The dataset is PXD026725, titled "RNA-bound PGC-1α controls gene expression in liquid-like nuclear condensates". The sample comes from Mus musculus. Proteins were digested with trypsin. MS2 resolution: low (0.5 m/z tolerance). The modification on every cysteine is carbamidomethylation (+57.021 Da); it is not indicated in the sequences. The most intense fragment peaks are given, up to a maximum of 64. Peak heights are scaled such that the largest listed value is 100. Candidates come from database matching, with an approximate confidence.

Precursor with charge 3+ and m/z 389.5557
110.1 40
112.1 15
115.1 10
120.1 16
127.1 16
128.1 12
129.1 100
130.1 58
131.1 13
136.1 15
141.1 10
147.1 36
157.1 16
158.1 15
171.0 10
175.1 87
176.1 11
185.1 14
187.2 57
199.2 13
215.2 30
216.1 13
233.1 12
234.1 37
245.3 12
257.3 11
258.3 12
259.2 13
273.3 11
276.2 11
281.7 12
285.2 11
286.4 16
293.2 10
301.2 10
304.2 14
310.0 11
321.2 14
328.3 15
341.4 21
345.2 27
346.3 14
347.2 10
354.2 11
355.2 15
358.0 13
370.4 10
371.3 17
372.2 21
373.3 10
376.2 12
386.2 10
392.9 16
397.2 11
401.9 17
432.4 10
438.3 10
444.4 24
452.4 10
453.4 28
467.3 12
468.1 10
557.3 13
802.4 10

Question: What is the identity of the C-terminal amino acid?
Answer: Lysine (K).

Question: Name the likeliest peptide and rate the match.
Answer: RFKGTETISK
Chance of being right: 99%
Other contenders: none

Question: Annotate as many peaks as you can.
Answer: {"129.1": "a1 or y1-H2O", "234.1": "y2", "147.1": "y1", "120.1": "imm(F)", "304.2": "b2", "467.3": "b8^2", "245.3": "b4^2", "276.2": "a2", "432.4": "y8^2 or b3"}